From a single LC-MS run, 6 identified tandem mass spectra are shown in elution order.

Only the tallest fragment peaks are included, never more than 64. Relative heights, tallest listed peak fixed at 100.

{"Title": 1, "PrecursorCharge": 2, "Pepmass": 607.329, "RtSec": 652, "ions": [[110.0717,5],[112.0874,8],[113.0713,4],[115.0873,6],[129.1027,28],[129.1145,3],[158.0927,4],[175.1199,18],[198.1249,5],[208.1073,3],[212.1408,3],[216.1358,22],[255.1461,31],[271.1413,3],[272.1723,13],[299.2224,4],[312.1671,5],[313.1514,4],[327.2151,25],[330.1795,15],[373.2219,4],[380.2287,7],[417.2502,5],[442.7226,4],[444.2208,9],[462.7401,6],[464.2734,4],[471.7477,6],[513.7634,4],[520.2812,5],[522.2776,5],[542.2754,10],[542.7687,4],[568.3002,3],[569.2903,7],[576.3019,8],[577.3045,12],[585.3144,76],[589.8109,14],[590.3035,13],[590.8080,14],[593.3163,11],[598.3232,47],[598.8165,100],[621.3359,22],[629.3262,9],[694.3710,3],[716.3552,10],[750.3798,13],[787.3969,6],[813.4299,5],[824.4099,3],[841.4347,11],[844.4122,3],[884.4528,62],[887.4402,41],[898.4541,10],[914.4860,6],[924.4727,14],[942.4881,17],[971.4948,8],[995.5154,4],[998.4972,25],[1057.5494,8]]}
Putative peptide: LGRHETFTPR, probability 99%
Molecular formula: C53H84N18O15
Stretches of unproven order: L1-G2
Ion assignments:
imm(H)	110.0717
imm(R-17)	112.0874
imm(R)	129.1145
y_1-17	158.0927
y_1	175.1199
y_2-17	255.1461
y_2	272.1723
a_3	299.2224
b_3	327.2151
y_3	373.2219
y_7^2+	444.2208
b_8-18^2+	462.7401
b_4	464.2734
b_8^2+	471.7477
y_8-17^2+	513.7634
y_4	520.2812
y_8^2+	522.2776
y_9-17^2+	542.2754
b_5	593.3163
precursor-18^2+	598.3232
precursor-17^2+	598.8165
y_5	621.3359
b_6	694.3710
y_6	750.3798
b_7-17	824.4099
b_7	841.4347
y_7	887.4402
a_8	914.4860
b_8-18	924.4727
b_8	942.4881

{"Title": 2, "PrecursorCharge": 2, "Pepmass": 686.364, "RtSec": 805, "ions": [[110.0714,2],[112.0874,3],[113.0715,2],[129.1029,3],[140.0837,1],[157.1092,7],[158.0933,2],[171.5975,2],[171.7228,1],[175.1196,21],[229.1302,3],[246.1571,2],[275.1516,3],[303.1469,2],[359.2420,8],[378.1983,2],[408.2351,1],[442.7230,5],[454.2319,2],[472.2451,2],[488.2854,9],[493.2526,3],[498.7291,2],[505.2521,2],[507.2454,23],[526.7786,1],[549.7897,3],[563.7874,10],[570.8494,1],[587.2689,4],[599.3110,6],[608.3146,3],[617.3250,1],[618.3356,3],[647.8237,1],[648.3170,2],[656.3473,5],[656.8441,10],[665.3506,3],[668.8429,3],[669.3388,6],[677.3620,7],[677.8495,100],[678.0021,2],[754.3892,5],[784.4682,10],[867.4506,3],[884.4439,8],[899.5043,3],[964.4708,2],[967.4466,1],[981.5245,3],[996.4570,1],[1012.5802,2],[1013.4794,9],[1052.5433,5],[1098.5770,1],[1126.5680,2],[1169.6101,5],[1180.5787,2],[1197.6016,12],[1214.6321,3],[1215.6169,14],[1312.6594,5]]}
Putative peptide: RYANLHEEIAR, probability 99%
Molecular formula: C59H94N20O18
Stretches of unproven order: none
Ion assignments:
imm(H)	110.0714
imm(R-17)	112.0874
y_1-18	157.1092
y_1-17	158.0933
y_1	175.1196
y_2-17	229.1302
y_2	246.1571
b_2-17	303.1469
y_3	359.2420
b_6^2+	378.1983
b_7^2+	442.7230
y_4	488.2854
b_8-17^2+	498.7291
b_4	505.2521
b_8^2+	507.2454
y_9^2+	526.7786
b_9^2+	563.7874
b_10^2+	599.3110
y_10^2+	608.3146
y_5	617.3250
b_5	618.3356
precursor-18^2+	677.3620
precursor-17^2+	677.8495
y_6	754.3892
b_7	884.4439
y_8-17	964.4708
y_8	981.5245
b_8-17	996.4570
b_8	1013.4794
y_9	1052.5433
a_9	1098.5770
b_9	1126.5680
a_10	1169.6101
b_10-17	1180.5787
b_10	1197.6016
y_10	1215.6169
Likely interfering peptide: DDKLDPVVGREK [z=2] - b_4 472.2451, b_5 587.2689, y_7 784.4682, y_9 1012.5802

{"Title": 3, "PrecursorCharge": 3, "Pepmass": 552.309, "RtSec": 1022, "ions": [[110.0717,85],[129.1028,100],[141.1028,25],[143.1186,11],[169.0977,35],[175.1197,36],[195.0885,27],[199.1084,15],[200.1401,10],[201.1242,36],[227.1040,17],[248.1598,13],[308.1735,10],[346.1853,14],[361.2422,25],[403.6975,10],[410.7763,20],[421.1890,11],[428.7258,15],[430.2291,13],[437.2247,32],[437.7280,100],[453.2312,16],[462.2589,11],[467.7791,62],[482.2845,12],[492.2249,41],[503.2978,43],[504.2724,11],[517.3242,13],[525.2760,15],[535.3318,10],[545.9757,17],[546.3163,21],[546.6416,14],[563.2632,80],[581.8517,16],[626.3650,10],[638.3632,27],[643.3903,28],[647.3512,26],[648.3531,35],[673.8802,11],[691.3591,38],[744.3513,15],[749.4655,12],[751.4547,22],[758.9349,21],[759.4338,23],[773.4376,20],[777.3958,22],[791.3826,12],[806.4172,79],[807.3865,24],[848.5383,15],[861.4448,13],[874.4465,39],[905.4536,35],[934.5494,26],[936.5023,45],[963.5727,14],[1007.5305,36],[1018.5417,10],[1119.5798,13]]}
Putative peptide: HGLKVTLVDKAAMDR isolated at M+1, probability 90%
Molecular formula: C71H124N22O21S
Stretches of unproven order: K4-V5, M13-D14
Ion assignments:
imm(H)	110.0717
y_1	175.1197
b_2	195.0885
b_3	308.1735
y_6^2+	346.1853
y_7^2+	403.6975
y_3	421.1890
y_8^2+	453.2312
b_9^2+	482.2845
y_4	492.2249
b_5-18	517.3242
b_5	535.3318
precursor-18^3+	545.9757
y_5	563.2632
b_11^2+	581.8517
y_12^2+	673.8802
y_6	691.3591
b_7	749.4655
y_14^2+	758.9349
y_14^2+ isotope	759.4338
b_8	848.5383
y_8	905.4536
b_9	963.5727
y_9	1018.5417
y_10	1119.5798

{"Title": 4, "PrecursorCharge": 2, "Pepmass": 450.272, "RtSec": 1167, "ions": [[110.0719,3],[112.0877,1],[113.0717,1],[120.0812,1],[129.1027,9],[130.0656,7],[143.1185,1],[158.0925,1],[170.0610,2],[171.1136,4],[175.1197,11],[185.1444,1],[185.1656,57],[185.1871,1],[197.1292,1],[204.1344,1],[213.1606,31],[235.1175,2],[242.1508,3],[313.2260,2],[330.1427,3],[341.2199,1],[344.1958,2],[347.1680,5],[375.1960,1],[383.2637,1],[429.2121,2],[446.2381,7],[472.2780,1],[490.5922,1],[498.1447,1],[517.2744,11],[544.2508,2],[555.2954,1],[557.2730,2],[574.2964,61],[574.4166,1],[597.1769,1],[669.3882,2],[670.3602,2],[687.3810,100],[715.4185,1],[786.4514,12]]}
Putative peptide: IVIGAVGDR, probability 99%
Molecular formula: C39H70N12O12
Stretches of unproven order: G7-D8
Ion assignments:
imm(R-17)	112.0877
int IG-28	143.1185
y_1-17	158.0925
int IG	171.1136
y_1	175.1197
a_2	185.1656
b_2	213.1606
int IGA	242.1508
y_3-17	330.1427
int VIGA	341.2199
y_7^2+	344.1958
y_3	347.1680
b_4	383.2637
y_4-17	429.2121
y_4	446.2381
y_5	517.2744
y_6-17	557.2730
y_6	574.2964
y_7-17	670.3602
y_7	687.3810
y_8	786.4514

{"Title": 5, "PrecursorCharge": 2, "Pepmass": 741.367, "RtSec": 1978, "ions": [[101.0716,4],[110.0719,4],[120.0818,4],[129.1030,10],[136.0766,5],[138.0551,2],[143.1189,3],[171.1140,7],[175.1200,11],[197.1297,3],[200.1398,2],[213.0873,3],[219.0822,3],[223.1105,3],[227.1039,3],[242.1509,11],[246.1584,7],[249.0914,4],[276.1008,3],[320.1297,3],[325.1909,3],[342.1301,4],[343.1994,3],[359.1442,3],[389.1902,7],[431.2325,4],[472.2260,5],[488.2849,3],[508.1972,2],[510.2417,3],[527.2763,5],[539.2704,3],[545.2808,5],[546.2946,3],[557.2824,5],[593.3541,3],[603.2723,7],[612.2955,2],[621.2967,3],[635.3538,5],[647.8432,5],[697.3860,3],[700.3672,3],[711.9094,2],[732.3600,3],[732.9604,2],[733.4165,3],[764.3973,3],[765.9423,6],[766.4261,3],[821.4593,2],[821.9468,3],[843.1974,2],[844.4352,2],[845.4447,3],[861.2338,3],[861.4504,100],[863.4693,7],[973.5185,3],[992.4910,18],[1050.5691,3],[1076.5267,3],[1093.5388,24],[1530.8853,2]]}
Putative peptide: LGAM[Oxidation]TMPEFLEAR, probability 99%
Molecular formula: C64H104N16O20S2
Stretches of unproven order: L1-G2, L10-E11
Ion assignments:
imm(F)	120.0818
a_2	143.1189
b_2	171.1140
y_1	175.1200
int AM[Oxidation]	219.0822
int PE	227.1039
b_3	242.1509
y_2	246.1584
int M[Oxidation]T	249.0914
int GAM[Oxidation]	276.1008
int AM[Oxidation]T	320.1297
b_4-64	325.1909
b_4	389.1902
y_7^2+	431.2325
b_5-18	472.2260
y_4	488.2849
y_5	635.3538
precursor-18^2+	732.3600
y_6	764.3973
y_7	861.4504
y_8	992.4910
y_9	1093.5388

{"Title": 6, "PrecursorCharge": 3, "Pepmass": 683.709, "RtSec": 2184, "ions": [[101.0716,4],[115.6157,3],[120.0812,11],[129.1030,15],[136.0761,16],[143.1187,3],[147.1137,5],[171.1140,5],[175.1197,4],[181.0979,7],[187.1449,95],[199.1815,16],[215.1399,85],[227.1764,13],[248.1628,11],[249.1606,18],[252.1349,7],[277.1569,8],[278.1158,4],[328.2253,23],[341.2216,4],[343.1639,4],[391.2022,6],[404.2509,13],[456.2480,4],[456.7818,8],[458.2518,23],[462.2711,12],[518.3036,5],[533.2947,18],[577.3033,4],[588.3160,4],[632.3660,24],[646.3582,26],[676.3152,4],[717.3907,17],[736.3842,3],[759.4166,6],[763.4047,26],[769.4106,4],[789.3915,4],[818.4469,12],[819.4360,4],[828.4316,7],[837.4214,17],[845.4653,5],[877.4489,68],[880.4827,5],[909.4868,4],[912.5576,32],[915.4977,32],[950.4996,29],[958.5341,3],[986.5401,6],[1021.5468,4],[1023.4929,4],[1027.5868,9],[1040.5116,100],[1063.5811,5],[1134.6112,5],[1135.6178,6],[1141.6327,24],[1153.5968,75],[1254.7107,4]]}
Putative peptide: AFEKFDVLLAPTAPSPAFK, probability 99%
Molecular formula: C99H149N21O26
Stretches of unproven order: A1-V7, P14-S15, P16-F18
Ion assignments:
imm(F)	120.0812
y_1-18	129.1030
y_1	147.1137
y_2-17	277.1569
int KFD	391.2022
y_9^2+	458.2518
y_4	462.2711
y_6	646.3582
y_7	717.3907
y_8	818.4469
b_7	837.4214
y_9	915.4977
b_8	950.4996
y_10	986.5401
b_9	1063.5811
b_10	1134.6112
b_10 isotope	1135.6178
Likely interfering peptide: ILNDPTLELLAR [z=2] - y_1 175.1197, b_2 227.1764, b_3 341.2216, b_4 456.2480, y_8 912.5576, y_9 1027.5868, y_10 1141.6327, y_11 1254.7107

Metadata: Source species: Desulfofundulus sp. TPOSR. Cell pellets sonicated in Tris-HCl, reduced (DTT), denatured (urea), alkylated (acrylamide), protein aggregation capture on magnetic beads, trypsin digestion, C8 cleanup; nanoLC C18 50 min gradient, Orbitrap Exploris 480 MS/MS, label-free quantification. Recorded for this sample: strain: TPOSR (DSM 110707); genome: GCF_011393055.1; material: cells; treatment: lactate (20 mM) as electron donor; time: mid-exponential phase. The peptides result from digestion with trypsin. Precursors were fragmented using HCD; instrument: Orbitrap Exploris 480.